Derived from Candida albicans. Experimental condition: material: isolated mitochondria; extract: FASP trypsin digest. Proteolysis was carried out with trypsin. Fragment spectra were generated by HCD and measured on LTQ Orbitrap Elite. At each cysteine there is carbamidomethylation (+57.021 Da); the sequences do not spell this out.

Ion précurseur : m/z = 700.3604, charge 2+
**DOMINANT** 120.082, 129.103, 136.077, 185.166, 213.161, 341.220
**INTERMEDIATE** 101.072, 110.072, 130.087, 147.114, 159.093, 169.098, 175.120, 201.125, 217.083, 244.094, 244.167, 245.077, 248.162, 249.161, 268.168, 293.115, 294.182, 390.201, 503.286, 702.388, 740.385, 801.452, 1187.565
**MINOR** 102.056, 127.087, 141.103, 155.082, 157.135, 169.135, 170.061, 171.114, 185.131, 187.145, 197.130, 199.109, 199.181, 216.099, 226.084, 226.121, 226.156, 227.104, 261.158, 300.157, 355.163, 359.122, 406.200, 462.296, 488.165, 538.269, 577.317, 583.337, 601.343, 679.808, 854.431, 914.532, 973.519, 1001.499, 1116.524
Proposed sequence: VLADFNYDTITK
Confidence: firm
Other candidates: -
Modified residues: none; Matched intensity: 42%; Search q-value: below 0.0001; Source protein: Nucleocytoplasmic transporter (CAALFM_C405180CA, A0A1D8PM92); Residues: 1178-1189; Organism: Candida albicans
Ion assignments: {"y1": 147.114, "y2": 248.162, "y4": 462.296, "y5": 577.317, "y6": 740.385, "y7": 854.431, "y8": 1001.499, "y9": 1116.524, "y10": 1187.565, "b2": 213.161, "y1-H2O": 129.103, "y1-NH3": 130.087, "a2": 185.166, "internal LAD": 300.157, "imm. F": 120.082, "imm. Y": 136.077}